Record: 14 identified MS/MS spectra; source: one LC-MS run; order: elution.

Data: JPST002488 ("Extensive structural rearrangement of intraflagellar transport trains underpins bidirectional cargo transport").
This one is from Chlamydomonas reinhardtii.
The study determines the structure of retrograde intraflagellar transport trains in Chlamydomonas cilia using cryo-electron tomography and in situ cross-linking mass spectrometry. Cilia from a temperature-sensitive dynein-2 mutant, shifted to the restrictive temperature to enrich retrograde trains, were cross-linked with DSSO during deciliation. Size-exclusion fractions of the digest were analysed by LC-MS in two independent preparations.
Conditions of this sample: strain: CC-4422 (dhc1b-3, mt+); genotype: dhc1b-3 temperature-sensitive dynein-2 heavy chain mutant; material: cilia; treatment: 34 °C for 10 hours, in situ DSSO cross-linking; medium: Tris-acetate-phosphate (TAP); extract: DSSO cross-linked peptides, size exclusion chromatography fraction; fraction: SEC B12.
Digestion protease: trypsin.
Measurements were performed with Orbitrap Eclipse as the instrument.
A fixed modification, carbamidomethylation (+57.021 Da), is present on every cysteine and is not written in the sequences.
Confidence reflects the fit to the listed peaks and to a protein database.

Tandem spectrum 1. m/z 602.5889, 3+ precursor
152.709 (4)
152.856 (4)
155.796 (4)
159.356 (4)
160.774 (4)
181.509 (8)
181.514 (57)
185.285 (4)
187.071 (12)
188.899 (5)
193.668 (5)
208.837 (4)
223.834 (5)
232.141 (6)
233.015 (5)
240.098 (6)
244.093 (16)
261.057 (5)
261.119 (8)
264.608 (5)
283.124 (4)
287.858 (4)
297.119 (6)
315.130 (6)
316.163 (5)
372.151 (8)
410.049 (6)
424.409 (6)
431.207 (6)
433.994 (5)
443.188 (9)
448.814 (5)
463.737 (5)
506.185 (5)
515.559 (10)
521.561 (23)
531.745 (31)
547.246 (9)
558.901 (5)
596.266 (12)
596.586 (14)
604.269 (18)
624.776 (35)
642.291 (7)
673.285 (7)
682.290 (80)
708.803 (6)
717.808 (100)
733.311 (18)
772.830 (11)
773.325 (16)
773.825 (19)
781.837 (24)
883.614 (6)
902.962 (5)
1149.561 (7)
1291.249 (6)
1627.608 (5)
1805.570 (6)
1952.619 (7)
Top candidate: GGEQADGEGGSKEGGEEGR
How sure: secure, 99%
Elemental formula: C68H108N24O34
Measured neutral mass: 1804.745 Da
Interpreted peaks: 187.071 internal GE; 232.141 y2; 244.093 b3; 297.119 internal GEQ-H2O; 315.130 internal GEQ; 372.151 b4; 431.207 y8^2; 443.188 b5; 521.561 y16^3; 531.745 y11^2; 547.246 y5; 596.266 y12^2; 596.586 precursor-H2O^3; 604.269 y6; 624.776 y13^2; 673.285 y14-H2O^2; 682.290 y14^2; 708.803 y15-H2O^2; 717.808 y15^2; 733.311 y7; 772.830 y16-H2O^2; 773.325 y16-NH3^2; 773.825 y16-NH3^2 isotope; 781.837 y16^2

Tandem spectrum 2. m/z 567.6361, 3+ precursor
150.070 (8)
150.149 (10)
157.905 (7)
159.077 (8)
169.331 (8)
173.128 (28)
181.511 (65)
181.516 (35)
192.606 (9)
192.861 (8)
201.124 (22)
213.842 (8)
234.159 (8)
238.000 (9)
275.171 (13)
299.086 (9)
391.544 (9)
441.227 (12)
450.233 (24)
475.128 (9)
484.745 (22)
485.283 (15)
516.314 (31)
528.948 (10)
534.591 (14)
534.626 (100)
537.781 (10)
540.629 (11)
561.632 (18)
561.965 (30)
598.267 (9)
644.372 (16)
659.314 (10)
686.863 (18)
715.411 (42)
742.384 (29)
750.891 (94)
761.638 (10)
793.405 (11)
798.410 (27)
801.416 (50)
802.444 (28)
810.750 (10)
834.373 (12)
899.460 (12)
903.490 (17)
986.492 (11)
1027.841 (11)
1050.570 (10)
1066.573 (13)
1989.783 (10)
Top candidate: VTQRPSETSAQLQQK
How sure: secure, 99%
Elemental formula: C70H121N23O26
Measured neutral mass: 1699.886 Da
Interpreted peaks: 159.077 internal SA; 173.128 a2; 201.124 b2; 275.171 y2; 441.227 b8-H2O^2; 450.233 b8^2; 484.745 b9-H2O^2; 485.283 b4; 516.314 y4; 561.632 precursor-H2O^3; 561.965 precursor-NH3^3; 644.372 y5; 686.863 y12^2; 715.411 y6; 742.384 y13-NH3^2; 750.891 y13^2; 798.410 b7; 801.416 y14^2; 802.444 y7; 899.460 b8; 903.490 y8; 986.492 b9

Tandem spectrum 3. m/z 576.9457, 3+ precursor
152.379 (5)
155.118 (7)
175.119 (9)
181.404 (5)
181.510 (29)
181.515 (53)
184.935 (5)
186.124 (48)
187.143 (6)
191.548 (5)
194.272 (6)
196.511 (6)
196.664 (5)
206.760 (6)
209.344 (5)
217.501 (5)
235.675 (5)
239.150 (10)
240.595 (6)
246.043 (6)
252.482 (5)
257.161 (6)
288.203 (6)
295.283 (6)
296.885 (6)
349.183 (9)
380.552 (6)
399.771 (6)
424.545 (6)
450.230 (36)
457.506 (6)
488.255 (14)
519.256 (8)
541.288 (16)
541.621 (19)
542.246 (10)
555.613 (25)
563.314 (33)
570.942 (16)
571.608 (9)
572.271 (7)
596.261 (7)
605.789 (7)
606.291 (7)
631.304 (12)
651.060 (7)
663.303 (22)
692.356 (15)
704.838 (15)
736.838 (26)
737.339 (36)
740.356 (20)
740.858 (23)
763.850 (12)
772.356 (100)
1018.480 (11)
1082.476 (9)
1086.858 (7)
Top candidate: GKAFDKDM(+15.99)QELTSSR
How sure: secure, 99%
Elemental formula: C71H117N21O27S
Measured neutral mass: 1727.815 Da
Interpreted peaks: 175.119 y1; 186.124 b2; 239.150 b3-H2O; 257.161 b3; 349.183 y3; 450.230 y4; 519.256 b5; 555.613 precursor-CH4SO^3; 563.314 y5; 570.942 precursor-H2O^3; 605.789 y10^2; 606.291 y10^2 isotope; 631.304 y11-CH4SO^2; 663.303 y11^2; 692.356 y6; 704.838 y12-CH4SO^2; 736.838 y12^2; 737.339 y12^2 isotope; 740.356 y13-CH4SO^2; 740.858 y13-CH4SO^2 isotope; 772.356 y13^2; 1018.480 y9-CH4SO; 1082.476 y9

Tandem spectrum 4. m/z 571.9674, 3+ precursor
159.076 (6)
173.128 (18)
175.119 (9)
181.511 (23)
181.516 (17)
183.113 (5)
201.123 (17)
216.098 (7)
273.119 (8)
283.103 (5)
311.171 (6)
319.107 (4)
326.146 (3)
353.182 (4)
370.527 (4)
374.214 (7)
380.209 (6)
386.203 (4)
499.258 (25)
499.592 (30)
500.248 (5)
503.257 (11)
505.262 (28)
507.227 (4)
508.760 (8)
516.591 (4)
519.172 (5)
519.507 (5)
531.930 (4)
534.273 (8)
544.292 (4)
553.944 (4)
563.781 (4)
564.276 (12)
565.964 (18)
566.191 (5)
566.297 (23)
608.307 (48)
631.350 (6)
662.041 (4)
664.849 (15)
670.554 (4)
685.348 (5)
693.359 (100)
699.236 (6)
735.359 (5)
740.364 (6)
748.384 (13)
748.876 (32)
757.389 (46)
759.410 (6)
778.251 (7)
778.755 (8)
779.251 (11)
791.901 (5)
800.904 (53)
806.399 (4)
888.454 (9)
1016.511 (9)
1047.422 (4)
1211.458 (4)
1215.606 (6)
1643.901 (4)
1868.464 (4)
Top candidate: LSQGLAQQEQKEAQR
How sure: secure, 99%
Elemental formula: C70H120N24O26
Measured neutral mass: 1712.880 Da
Interpreted peaks: 173.128 a2; 175.119 y1; 183.113 b2-H2O; 201.123 b2; 216.098 internal SQ; 273.119 internal SQG; 311.171 b3-H2O; 374.214 y3; 380.209 y6^2; 386.203 b4; 500.248 y8-NH3^2; 503.257 y4; 505.262 y13^3; 508.760 y8^2; 534.273 y14^3; 563.781 y9-H2O^2; 564.276 y9-NH3^2; 565.964 precursor-H2O^3; 566.297 precursor-NH3^3; 608.307 y10^2; 631.350 y5; 664.849 y11^2; 693.359 y12^2; 748.384 y13-H2O^2; 748.876 y13-NH3^2; 757.389 y13^2; 759.410 y6; 791.901 y14-H2O^2; 800.904 y14^2; 888.454 y7; 1016.511 y8; 1215.606 y10

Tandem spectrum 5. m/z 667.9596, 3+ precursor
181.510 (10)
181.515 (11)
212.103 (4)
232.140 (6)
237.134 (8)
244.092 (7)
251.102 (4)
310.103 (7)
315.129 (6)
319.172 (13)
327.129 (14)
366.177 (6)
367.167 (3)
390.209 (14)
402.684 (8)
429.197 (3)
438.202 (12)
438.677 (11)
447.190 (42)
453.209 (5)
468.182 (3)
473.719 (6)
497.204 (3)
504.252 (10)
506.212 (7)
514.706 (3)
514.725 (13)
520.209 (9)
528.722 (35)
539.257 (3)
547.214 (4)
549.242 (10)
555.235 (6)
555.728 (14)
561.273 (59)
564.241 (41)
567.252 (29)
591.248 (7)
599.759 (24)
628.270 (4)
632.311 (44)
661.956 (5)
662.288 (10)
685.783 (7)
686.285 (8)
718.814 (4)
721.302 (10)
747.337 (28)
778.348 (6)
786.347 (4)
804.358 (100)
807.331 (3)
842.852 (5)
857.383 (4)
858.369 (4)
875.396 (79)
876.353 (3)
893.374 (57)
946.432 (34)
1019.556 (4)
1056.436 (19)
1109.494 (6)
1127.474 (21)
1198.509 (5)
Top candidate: VHESNPNDYAAGDAGNASGR
How sure: secure, 99%
Elemental formula: C80H120N28O33
Measured neutral mass: 2000.857 Da
Interpreted peaks: 212.103 internal NP; 232.140 y2; 237.134 b2; 244.092 internal AGD; 315.129 internal AAGD; 319.172 y3; 327.129 internal PND; 366.177 b3; 390.209 y4; 402.684 y9^2; 429.197 y10-H2O^2; 438.202 y10^2; 438.677 b8-NH3^2; 447.190 b8^2; 453.209 b4; 468.182 internal HESN; 473.719 y11^2; 504.252 y5; 520.209 b9-NH3^2; 528.722 b9^2; 539.257 a5; 549.242 b5-H2O; 555.235 b10-H2O^2; 555.728 b10-NH3^2; 561.273 y6; 564.241 b10^2; 567.252 b5; 591.248 b11-NH3^2; 599.759 b11^2; 628.270 b12^2; 632.311 y7; 661.956 precursor-H2O^3; 662.288 precursor-NH3^3; 685.783 b13^2; 686.285 b13^2 isotope; 721.302 b14^2; 747.337 y8; 778.348 b7; 786.347 y9-H2O; 804.358 y9; 857.383 y10-H2O; 858.369 y10-NH3; 875.396 y10; 876.353 b8-NH3; 893.374 b8; 946.432 y11; 1056.436 b9; 1109.494 y12; 1127.474 b10; 1198.509 b11

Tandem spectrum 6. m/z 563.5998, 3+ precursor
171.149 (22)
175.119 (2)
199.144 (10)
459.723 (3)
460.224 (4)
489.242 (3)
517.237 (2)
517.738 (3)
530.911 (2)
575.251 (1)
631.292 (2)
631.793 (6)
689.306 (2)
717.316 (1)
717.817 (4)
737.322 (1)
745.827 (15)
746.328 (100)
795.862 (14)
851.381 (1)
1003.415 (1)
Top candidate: VVGGDLDDSARDGQER
How sure: probable, 90%
Elemental formula: C66H109N23O29
Measured neutral mass: 1687.778 Da
Interpreted peaks: 171.149 a2; 175.119 y1; 199.144 b2; 459.723 y8^2; 489.242 y4; 517.237 y9^2; 631.292 y11^2; 717.316 y13^2; 745.827 y14^2

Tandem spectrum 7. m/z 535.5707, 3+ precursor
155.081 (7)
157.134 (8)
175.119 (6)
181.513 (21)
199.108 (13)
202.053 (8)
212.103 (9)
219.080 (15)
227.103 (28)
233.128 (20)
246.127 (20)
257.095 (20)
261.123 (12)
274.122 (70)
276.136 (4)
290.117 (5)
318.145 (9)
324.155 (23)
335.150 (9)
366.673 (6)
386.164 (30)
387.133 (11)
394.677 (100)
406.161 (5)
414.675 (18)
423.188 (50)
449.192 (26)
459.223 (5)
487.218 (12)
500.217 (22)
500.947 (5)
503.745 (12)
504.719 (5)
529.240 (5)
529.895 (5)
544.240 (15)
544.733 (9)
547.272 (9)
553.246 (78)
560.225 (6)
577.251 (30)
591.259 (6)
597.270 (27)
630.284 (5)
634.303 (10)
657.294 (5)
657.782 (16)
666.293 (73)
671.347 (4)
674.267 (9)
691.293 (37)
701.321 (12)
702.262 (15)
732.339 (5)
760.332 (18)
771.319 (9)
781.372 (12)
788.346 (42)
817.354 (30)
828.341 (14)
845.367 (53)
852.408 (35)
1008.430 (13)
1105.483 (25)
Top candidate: LCPEPYGPNQNCR
How sure: secure, 99%
Elemental formula: C66H101N21O22S2
Measured neutral mass: 1603.690 Da
Interpreted peaks: 155.081 internal GP; 175.119 y1; 199.108 internal PE-CO; 212.103 internal PN; 227.103 internal PE; 233.128 internal PY-CO; 246.127 a2; 261.123 internal PY; 274.122 b2; 318.145 internal PYG; 324.155 internal PEP; 335.150 y2; 386.164 y6-NH3^2; 387.133 internal CPE; 394.677 y6^2; 414.675 y7-NH3^2; 423.188 y7^2; 449.192 y3; 487.218 internal PEPY; 500.217 b4; 504.719 y8^2; 529.240 internal PYGPN; 529.895 precursor-NH3^3; 544.240 internal PEPYG; 544.733 y9-NH3^2; 553.246 y9^2; 560.225 y4-NH3; 577.251 y4; 597.270 b5; 657.294 y11-H2O^2; 657.782 y11-NH3^2; 666.293 y11^2; 674.267 y5-NH3; 691.293 y5; 732.339 a6; 760.332 b6; 771.319 y6-NH3; 788.346 y6; 817.354 b7; 828.341 y7-NH3; 845.367 y7; 1008.430 y8; 1105.483 y9

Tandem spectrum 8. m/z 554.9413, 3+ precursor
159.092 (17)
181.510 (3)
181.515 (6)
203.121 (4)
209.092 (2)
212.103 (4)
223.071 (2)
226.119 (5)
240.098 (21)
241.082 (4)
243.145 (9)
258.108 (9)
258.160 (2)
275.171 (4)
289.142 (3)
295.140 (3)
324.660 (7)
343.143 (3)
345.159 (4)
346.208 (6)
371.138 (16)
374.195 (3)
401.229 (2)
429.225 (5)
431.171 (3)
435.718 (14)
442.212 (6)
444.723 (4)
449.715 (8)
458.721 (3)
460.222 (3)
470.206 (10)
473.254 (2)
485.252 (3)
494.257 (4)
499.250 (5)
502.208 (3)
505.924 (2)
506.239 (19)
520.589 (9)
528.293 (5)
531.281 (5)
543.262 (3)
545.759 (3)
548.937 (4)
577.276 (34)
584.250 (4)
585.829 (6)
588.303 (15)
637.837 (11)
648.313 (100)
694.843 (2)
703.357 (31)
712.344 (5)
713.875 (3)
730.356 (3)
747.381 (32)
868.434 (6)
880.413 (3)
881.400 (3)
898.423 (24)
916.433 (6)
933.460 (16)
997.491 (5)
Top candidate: EQMVNKWVAACAGAK
How sure: secure, 99%
Elemental formula: C71H115N21O21S2
Measured neutral mass: 1661.802 Da
Interpreted peaks: 159.092 immonium W; 240.098 b2-H2O; 241.082 b2-NH3; 243.145 internal NK; 258.108 b2; 275.171 y3; 289.142 y6^2; 324.660 y7^2; 345.159 internal MVN; 346.208 y4; 371.138 b3-H2O; 374.195 y8^2; 429.225 internal NKW; 449.715 b7-H2O^2; 458.721 b7^2; 470.206 b4-H2O; 473.254 internal MVNK; 499.250 b8-H2O^2; 506.239 y5; 528.293 internal VNKW; 531.281 y10^2; 548.937 precursor-H2O^3; 577.276 y6; 584.250 b5-H2O; 588.303 y11^2; 637.837 y12^2; 648.313 y7; 694.843 y13-NH3^2; 703.357 y13^2; 712.344 b6-H2O; 730.356 b6; 747.381 y8; 898.423 b7-H2O; 916.433 b7; 933.460 y9; 997.491 b8-H2O

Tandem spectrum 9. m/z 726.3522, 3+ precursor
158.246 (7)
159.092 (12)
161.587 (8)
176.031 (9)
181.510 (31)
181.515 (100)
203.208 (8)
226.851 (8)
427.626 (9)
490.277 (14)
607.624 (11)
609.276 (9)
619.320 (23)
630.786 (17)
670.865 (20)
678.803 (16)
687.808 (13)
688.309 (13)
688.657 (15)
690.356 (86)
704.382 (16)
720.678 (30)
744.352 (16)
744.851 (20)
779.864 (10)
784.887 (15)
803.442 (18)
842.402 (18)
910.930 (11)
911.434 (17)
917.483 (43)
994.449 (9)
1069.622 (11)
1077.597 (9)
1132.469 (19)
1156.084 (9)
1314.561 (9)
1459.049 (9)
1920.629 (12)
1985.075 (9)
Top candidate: LGWHDSGTYDKNIAEFPAR
How sure: secure, 99%
Elemental formula: C98H141N27O30
Measured neutral mass: 2176.035 Da
Interpreted peaks: 159.092 immonium W; 490.277 y4; 607.624 y16^3; 609.276 b5; 619.320 y5; 630.786 b11^2; 678.803 b12-H2O^2; 687.808 b12^2; 688.309 b12^2 isotope; 688.657 y18^3; 690.356 y6; 720.678 precursor-NH3^3; 744.352 b13^2; 744.851 b13^2 isotope; 779.864 b14^2; 784.887 y14^2; 803.442 y7; 842.402 y15^2; 910.930 y16^2; 911.434 y16^2 isotope; 917.483 y8; 1132.469 b10

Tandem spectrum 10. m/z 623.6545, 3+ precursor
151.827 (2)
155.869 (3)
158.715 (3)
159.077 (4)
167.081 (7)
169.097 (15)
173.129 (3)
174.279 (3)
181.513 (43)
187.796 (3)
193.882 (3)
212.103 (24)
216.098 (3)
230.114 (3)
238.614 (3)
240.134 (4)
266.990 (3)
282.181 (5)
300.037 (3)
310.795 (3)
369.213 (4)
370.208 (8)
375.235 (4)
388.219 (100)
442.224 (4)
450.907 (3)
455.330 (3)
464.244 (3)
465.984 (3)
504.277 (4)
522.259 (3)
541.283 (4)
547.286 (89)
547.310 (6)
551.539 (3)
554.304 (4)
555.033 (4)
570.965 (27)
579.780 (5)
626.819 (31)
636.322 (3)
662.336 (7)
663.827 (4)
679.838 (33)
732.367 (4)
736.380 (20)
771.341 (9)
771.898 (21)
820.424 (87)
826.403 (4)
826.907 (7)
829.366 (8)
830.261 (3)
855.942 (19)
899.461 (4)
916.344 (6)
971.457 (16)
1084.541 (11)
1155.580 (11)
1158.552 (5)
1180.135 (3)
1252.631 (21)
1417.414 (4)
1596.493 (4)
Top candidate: ASAPAISISWRPEDPGSK
How sure: secure, 99%
Elemental formula: C82H129N23O27
Measured neutral mass: 1867.942 Da
Interpreted peaks: 159.077 b2; 169.097 internal AP; 212.103 b3-H2O; 230.114 b3; 240.134 internal APA; 282.181 internal PAI; 369.213 internal PAIS; 370.208 y4-H2O; 388.219 y4; 547.286 y15^3; 570.965 y16^3; 579.780 y10^2; 636.322 y11^2; 679.838 y12^2; 732.367 b14-H2O^2; 736.380 y13^2; 771.898 y14^2; 820.424 y15^2; 855.942 y16^2; 899.461 y17^2; 1158.552 y10

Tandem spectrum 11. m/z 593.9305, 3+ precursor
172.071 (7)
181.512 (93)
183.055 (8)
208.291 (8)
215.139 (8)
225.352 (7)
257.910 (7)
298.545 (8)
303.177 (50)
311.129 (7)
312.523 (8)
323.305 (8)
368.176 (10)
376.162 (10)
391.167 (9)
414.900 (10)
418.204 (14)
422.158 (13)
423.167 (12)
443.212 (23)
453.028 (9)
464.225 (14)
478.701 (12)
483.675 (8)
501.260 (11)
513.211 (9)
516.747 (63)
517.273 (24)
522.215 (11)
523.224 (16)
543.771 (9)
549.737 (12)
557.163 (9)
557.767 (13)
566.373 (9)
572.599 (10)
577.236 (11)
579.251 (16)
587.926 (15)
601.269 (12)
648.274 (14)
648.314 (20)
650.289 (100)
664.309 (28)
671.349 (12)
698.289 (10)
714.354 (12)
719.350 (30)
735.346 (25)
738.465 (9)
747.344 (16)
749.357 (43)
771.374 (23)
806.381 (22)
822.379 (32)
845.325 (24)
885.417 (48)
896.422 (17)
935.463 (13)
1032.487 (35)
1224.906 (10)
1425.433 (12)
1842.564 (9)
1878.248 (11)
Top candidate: WHDSTAM(+15.99)LSAM(+15.99)VDQR
How sure: secure, 99%
Elemental formula: C73H114N22O26S2
Measured neutral mass: 1778.770 Da
Interpreted peaks: 303.177 y2; 368.176 y6^2; 418.204 y3; 423.167 b7^2; 517.273 y4; 523.224 b9^2; 549.737 b10-H2O^2; 572.599 precursor-CH4SO^3; 587.926 precursor-H2O^3; 664.309 y5; 671.349 y6-CH4SO; 698.289 b6; 735.346 y6; 822.379 y7; 845.325 b7; 935.463 y8

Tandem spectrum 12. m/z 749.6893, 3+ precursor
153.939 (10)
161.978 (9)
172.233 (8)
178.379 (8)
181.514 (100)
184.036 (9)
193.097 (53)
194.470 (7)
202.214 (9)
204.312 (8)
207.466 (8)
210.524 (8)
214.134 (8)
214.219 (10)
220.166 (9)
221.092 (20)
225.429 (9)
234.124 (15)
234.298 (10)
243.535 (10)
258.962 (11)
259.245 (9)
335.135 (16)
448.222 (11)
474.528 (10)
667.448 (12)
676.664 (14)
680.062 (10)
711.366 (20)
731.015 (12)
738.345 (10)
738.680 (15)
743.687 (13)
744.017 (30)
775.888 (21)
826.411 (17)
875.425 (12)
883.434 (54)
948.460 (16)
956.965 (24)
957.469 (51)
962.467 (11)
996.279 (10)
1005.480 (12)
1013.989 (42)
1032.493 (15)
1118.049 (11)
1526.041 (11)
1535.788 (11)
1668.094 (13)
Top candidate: GYNFNTEYIIHTCGPVYAK
How sure: probable, 90%
Elemental formula: C103H147N25O30S
Measured neutral mass: 2246.046 Da
Interpreted peaks: 193.097 a2; 221.092 b2; 335.135 b3; 448.222 y8^2; 711.366 y12^2; 743.687 precursor-H2O^3; 744.017 precursor-NH3^3; 775.888 y13^2; 826.411 y14^2; 883.434 y15^2; 948.460 y16-NH3^2; 956.965 y16^2; 957.469 y16^2 isotope; 1005.480 y17-NH3^2; 1013.989 y17^2; 1032.493 y9

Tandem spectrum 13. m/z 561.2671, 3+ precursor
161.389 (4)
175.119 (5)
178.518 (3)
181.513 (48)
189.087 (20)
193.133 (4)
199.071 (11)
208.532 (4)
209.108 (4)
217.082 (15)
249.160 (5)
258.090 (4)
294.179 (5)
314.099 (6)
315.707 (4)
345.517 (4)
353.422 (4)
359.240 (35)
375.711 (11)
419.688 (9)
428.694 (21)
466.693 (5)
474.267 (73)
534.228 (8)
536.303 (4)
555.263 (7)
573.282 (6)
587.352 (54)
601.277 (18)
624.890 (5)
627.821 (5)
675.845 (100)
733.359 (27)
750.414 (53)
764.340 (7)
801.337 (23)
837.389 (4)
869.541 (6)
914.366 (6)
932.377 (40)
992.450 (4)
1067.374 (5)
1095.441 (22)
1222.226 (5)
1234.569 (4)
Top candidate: DTDPRDTMYLDALR
How sure: secure, 99%
Elemental formula: C70H112N20O26S
Measured neutral mass: 1680.779 Da
Interpreted peaks: 175.119 y1; 189.087 a2; 199.071 b2-H2O; 217.082 b2; 294.179 y5^2; 314.099 b3-H2O; 359.240 y3; 375.711 y6^2; 466.693 b8^2; 474.267 y4; 555.263 precursor-H2O^3; 587.352 y5; 601.277 internal PRDTM; 675.845 y11^2; 733.359 y12^2; 750.414 y6; 764.340 internal PRDTMY; 801.337 b7; 914.366 b8-H2O; 932.377 b8; 1095.441 b9

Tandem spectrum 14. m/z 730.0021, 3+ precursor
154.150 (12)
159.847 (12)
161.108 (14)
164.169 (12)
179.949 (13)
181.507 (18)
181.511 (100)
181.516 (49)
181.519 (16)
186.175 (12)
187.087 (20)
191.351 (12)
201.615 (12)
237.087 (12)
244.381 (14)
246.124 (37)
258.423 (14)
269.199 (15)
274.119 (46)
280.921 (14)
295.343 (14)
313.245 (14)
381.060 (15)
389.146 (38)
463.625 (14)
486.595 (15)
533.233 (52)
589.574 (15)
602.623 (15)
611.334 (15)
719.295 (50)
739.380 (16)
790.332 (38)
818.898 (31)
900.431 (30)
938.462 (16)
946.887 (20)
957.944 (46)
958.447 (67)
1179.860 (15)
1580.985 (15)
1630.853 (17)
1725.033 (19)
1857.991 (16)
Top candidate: SWDYPLHLGVTEAGEGEDGR
How sure: probable, 90%
Elemental formula: C95H138N26O34
Measured neutral mass: 2186.984 Da
Interpreted peaks: 246.124 a2; 274.119 b2; 389.146 b3; 533.233 y5; 719.295 y7; 790.332 y8; 818.898 y16^2; 900.431 y17^2; 957.944 y18^2; 958.447 y18^2 isotope